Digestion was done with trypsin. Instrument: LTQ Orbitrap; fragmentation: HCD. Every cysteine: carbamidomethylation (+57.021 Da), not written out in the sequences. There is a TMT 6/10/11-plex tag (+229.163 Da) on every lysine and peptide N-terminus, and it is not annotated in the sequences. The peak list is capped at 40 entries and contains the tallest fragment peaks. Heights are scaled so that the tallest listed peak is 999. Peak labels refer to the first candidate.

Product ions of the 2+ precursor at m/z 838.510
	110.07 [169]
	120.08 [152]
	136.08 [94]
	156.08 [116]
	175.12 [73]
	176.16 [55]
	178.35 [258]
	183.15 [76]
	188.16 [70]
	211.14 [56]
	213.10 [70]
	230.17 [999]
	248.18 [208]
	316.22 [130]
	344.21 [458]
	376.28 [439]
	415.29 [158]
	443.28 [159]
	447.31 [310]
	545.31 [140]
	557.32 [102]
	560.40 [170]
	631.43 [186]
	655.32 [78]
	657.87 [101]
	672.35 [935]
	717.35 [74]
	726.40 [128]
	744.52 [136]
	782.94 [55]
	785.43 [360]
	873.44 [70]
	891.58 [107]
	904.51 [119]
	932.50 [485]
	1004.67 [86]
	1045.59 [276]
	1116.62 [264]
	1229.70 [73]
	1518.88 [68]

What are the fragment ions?
m/z 230.17: whole tag
m/z 672.35: b4
m/z 932.50: b6
m/z 344.21: b1
m/z 376.28: y1
m/z 785.43: b5
m/z 447.31: y2
m/z 1045.59: b7
m/z 1116.62: b8
m/z 631.43: y4
m/z 560.40: y3
m/z 443.28: b2
m/z 415.29: a2
m/z 120.08: F immonium
m/z 744.52: y5
m/z 316.22: a1
m/z 904.51: a6
m/z 891.58: y6
m/z 557.32: b3
m/z 1004.67: y7
m/z 655.32: b4-NH3
m/z 1229.70: b9

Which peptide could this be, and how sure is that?
1. NVNDLFLAIAK (near certain, 99%)

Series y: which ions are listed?
y1, y2, y3, y4, y5, y6 and y7.

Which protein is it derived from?
Ras-related protein Rab-5B (RAB5B, P61020, Homo sapiens), residues 169 to 179; number of other genes with the same peptide: 1.